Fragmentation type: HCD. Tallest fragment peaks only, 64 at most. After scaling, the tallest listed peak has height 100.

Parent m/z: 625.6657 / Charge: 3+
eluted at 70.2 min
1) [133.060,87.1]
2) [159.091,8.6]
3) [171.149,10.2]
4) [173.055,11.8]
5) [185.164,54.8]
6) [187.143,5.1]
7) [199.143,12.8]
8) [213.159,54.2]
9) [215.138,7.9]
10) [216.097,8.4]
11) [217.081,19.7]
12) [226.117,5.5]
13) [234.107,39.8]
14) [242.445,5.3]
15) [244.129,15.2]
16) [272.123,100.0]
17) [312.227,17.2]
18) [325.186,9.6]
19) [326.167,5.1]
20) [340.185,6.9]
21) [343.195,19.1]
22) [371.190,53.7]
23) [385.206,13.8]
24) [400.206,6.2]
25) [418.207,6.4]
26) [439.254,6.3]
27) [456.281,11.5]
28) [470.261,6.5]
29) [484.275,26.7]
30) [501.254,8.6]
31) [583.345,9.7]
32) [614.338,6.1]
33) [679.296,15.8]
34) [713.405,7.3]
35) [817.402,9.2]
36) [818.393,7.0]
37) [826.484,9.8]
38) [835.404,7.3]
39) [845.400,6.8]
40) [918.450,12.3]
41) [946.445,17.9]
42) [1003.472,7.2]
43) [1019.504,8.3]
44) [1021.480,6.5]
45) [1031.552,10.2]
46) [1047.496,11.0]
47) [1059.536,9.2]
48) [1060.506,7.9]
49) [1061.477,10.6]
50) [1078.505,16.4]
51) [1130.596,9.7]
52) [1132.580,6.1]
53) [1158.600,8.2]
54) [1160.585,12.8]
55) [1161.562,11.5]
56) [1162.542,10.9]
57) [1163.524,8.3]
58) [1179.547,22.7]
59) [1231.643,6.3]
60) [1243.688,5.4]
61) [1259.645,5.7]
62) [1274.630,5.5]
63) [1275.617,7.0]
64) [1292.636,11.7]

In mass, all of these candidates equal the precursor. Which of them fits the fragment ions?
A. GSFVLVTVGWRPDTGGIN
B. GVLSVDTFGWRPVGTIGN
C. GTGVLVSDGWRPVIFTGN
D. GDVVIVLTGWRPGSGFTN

GDVVIVLTGWRPGSGFTN, option D. How many b and y ions match? 1 for A, 2 for B, 2 for C and 14 for D.

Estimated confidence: 0.99
Fragment matches:
- 272.123: b3
- 133.060: y1
- 185.164: int VI-CO
- 213.159: int VI
- 371.190: b4
- 234.107: y2
- 484.275: b5
- 1179.547: y11
- 217.081: y2-NH3
- 343.195: a4
- 312.227: int VVI
- 1078.505: y10
- 679.296: y7
- 244.129: a3
- 199.143: int VV
- 173.055: b2
- 1292.636: y12
- 456.281: a5
- 1061.477: y10-NH3
- 171.149: int VV-CO
- 583.345: b6
- 817.402: y8-H2O
- 159.091: imm. W
- 501.254: int TGWR
- 216.097: y2-H2O
- 215.138: int LT
- 835.404: y8
- 1003.472: y9-H2O
- 1275.617: y12-NH3
- 1021.480: y9
- 418.207: y8^2
- 400.206: int GWR
- 1274.630: y12-H2O
- 187.143: int LT-CO